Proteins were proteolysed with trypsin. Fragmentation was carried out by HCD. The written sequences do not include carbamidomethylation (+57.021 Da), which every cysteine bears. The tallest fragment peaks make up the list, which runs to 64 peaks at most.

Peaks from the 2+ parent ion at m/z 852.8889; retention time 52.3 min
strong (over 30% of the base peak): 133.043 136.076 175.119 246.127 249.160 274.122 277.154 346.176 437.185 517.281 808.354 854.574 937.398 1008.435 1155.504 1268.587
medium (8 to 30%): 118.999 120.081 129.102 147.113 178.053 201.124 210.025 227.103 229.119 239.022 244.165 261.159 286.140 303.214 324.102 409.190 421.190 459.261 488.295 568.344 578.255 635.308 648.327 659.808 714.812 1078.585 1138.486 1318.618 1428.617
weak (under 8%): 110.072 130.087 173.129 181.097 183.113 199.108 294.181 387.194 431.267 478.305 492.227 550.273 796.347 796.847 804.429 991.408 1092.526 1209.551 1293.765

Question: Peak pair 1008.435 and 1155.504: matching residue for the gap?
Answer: The residue mass of phenylalanine (F) is 147.068, which matches the gap of 147.069.

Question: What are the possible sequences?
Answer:
- LYCLFAECCGQKR (prob. 99%)

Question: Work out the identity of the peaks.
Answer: imm(F) (120.08), imm(C(cam)) (133.04), imm(Y) (136.08), y1 (175.12), CL-CO internal (246.13), a2 (249.16), LF internal (261.16), CL internal (274.12), b2 (277.15), y2 (303.21), YC internal (324.10), a3 (409.19), CLF internal (421.19), b3 (437.19), y4 (488.30), CLFA internal (492.23), b4 (550.27), y9++ (578.26), y5 (648.33), y11++ (714.81), y12++ (796.35), y12++ 13C (796.85), y6 (808.35), y7 (937.40), y8-NH3 (991.41), y8 (1008.44), y9-NH3 (1138.49), y9 (1155.50), y10 (1268.59), y11 (1428.62)

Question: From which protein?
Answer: Torsin-1A (TOR1A, O14656), residues 42 to 54.

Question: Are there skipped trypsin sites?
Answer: Yes, 1; the enzyme did not cut after K12.

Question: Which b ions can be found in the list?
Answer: b2, b3 and b4.

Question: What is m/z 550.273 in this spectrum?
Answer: m/z 550.273 is due to b4, that is, the first 4 residues (LYCL), charge 1+.